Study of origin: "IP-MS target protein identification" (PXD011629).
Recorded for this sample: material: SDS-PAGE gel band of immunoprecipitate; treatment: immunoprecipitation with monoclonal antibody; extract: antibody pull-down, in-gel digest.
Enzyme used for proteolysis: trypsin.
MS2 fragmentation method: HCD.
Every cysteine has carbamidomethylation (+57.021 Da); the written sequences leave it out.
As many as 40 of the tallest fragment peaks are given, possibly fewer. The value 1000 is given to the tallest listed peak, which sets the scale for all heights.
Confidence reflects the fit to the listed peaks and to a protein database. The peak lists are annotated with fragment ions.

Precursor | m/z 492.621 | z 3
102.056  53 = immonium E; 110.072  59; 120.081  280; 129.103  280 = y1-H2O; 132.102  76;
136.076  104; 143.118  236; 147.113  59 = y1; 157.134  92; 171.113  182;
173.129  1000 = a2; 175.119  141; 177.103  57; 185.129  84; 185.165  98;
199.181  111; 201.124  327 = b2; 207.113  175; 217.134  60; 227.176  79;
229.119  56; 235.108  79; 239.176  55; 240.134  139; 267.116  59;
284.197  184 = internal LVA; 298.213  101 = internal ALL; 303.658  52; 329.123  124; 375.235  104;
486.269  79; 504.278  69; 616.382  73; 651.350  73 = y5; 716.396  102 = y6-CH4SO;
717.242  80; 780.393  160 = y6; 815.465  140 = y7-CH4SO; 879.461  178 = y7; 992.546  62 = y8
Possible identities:
1. SLVALLVETQM[Oxidation]KK [very high]
Modifications: oxidation on M11; Molecular formula: C65H118N16O20S; Theoretical neutral mass: 1474.8429 Da; Matched intensity: 49%; Bonds covered: 6 of 12; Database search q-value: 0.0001; Precursor neutral mass: 1474.841 Da